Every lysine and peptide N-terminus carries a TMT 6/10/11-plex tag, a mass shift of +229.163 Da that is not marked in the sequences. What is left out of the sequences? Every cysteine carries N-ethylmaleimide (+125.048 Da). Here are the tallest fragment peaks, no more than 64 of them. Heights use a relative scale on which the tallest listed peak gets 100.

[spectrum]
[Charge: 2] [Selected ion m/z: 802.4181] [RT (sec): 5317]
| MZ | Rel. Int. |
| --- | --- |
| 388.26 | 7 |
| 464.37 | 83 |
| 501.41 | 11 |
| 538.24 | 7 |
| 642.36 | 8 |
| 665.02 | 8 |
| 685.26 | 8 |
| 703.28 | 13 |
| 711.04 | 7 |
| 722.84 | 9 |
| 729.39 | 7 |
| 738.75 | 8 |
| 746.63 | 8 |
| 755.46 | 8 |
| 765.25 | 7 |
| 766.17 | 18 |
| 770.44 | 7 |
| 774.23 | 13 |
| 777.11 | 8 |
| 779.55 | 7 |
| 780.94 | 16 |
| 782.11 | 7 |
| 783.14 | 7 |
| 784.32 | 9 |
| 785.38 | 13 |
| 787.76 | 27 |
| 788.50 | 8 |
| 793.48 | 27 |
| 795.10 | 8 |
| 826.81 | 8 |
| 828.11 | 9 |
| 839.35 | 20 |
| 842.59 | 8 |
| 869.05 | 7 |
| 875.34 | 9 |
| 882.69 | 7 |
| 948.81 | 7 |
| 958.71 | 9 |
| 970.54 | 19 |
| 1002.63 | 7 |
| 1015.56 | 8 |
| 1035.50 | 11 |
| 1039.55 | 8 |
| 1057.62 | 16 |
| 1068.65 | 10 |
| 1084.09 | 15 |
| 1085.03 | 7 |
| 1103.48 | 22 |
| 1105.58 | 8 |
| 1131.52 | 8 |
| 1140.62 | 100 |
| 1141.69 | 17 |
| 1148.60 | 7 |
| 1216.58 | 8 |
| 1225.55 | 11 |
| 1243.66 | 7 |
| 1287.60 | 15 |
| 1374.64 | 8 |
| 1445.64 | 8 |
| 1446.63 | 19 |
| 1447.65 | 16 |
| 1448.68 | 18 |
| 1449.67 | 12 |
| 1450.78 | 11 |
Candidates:
1. SAICIQSWWR, very strong, 99%
Modifications: only the fixed ones | Chemical formula: C71[13C]4H111N18[15N]O18S | Calculated monoisotopic mass: 1602.8180 Da | Precursor mass error: +2.3 ppm | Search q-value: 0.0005 | Observed mass: 1602.822 Da
Peak assignments: 793.48 (p-H2O++), 1103.48 (y7+), 970.54 (b6+), 1057.62 (b7+), 1287.60 (y9+), 501.41 (b3+), 1225.55 (b8-H2O+), 875.34 (y6+), 1039.55 (b7-H2O+), 842.59 (b5+), 1216.58 (y8+), 388.26 (b2+), 1243.66 (b8+), 729.39 (b4+)

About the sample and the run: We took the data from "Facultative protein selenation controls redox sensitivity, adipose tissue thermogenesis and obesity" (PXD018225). Species sampled: Mus musculus. Enzyme used for proteolysis: trypsin. Setup: LTQ Orbitrap Velos, CID. Fragment m/z values are accurate only to about 0.5.